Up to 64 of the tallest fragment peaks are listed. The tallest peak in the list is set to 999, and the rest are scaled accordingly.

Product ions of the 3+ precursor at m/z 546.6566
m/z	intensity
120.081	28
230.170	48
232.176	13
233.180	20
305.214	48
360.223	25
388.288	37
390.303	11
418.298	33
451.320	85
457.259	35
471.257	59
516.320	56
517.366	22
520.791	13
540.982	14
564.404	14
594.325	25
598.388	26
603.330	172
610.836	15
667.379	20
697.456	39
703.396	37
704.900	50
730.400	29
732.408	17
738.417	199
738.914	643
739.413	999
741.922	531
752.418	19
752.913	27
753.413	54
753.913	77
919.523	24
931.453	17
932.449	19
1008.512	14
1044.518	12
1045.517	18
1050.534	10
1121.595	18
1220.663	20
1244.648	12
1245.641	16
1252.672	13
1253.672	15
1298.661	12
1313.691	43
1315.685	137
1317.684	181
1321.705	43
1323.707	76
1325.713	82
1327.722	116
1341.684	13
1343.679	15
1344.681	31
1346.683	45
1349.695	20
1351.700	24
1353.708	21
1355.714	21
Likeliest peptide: [TMTpro]-LVLC[Carbamidomethyl]EVFK[TMTpro] with a sodium ion in place of a proton (+21.982 Da) (unlocalised) (40%); or other (60%)
Measured neutral mass: 1636.948 Da
Ion assignments:
- imm F, 120.081
- intact tag, 305.214
- a1, 390.303
- b1, 418.298
- y1, 451.320
- b2, 517.366
- prec-NH3+++, 540.982
- y2, 598.388
- y7++, 610.836
- y3, 697.456
- y5, 1008.512
- y6, 1121.595
- y7, 1220.663

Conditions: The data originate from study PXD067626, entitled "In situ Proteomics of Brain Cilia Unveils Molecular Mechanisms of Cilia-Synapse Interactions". Source species: Mus musculus. Sample details: extract: streptavidin-enriched biotinylated proteins; fraction: fraction 10. Proteins were cut into peptides with trypsin. Fragmentation | HCD.